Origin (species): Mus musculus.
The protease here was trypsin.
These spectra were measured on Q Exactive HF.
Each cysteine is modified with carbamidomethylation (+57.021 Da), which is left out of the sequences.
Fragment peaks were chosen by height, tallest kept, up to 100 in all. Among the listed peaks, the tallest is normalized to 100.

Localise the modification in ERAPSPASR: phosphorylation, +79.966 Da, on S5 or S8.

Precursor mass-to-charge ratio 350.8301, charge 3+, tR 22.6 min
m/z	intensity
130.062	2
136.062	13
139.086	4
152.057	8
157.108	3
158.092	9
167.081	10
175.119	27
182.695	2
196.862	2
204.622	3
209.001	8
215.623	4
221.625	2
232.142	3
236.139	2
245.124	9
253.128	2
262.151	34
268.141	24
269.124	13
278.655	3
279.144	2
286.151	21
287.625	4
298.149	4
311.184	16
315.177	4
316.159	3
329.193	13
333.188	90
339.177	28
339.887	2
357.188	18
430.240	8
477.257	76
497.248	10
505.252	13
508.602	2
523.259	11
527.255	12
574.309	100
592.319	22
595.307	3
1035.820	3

The modification is assigned to S5: ERAPS(+79.97)PASR. The ion evidence from y2 at 262.151, y3 at 333.188 and y4 at 430.240 matches a modified S5 and not a modification on S8.

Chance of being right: 99%
Fragment annotation: 333.188 = y3, 262.151 = y2, 339.177 = b3-H2O, 175.119 = y1, 268.141 = b2-H2O, 286.151 = b2, 357.188 = b3, 329.193 = a3, 269.124 = b2-NH3, 523.259 = b5-H3PO4, 245.124 = y2-NH3, 158.092 = y1-NH3, 430.240 = y4, 315.177 = y3-H2O, 215.623 = y4++, 316.159 = y3-NH3, 157.108 = y1-H2O